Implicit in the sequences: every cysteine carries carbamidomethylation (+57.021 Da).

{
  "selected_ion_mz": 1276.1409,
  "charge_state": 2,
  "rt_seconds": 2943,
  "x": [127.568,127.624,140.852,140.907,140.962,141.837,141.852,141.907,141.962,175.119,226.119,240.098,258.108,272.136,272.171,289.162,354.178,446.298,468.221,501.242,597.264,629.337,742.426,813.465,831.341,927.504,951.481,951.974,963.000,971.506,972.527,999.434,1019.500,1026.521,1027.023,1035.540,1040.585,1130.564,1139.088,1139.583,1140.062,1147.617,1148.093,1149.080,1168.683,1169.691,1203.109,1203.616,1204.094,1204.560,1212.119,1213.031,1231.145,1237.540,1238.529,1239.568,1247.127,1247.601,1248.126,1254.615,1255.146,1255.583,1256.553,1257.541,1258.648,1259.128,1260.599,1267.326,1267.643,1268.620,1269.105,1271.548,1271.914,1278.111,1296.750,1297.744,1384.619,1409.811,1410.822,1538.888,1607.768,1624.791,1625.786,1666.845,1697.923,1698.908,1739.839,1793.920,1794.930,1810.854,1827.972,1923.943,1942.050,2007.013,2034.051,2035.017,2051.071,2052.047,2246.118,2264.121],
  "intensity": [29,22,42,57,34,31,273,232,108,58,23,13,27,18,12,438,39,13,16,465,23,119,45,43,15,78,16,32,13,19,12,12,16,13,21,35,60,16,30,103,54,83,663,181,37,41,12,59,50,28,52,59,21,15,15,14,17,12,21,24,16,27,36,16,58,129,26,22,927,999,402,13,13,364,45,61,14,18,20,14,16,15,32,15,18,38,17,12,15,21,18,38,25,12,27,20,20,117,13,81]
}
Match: EQPQQNECQIQKLNALKPDNR - 98%
Modifications: only the fixed ones; Elemental formula: C105H175N35O37S; Theoretical neutral mass: 2550.2609 Da; Error: +2.5 ppm; Intensity explained: 37%; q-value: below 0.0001; Residues whose order the peaks leave open: E1-Q2, P3-E7, C8-Q9, P18-D19
Peaks accounted for: 175.119 -> y1+, 289.162 -> y2+, 501.242 -> y4+, 629.337 -> y5+, 742.426 -> y6+, 813.465 -> y7+, 927.504 -> y8+, 1040.585 -> y9+, 1168.683 -> y10+, 1296.750 -> y11+, 1409.811 -> y12+, 1697.923 -> y14+, 258.108 -> b2+, 1624.791 -> b13+, 2051.071 -> b17+, 272.136 -> y2-NH3+, 1923.943 -> y16-NH3+, 2052.047 -> y17-NH3+, 1026.521 -> y17-NH3++, 1139.088 -> y19-NH3++, 1203.109 -> y20-NH3++, 240.098 -> b2-H2O+, 1237.540 -> b10-H2O+, 1238.529 -> b10-NH3+, 1607.768 -> b13-NH3+, 2246.118 -> b19-NH3+, 1267.643 -> precursor-NH3++, 354.178 -> internal QPQ, 468.221 -> internal PQQN, 597.264 -> internal PQQNE, 1027.023 -> y17-NH3++ iso1, 1169.691 -> y10+ iso1, 1297.744 -> y11+ iso1, 1410.822 -> y12+ iso1

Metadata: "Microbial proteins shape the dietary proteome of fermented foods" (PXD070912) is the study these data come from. Sample conditions: material: tempeh; extract: SDS lysate, S-Trap tryptic peptides. The digest was prepared with trypsin. How were the spectra acquired? On Orbitrap Exploris 480, using HCD.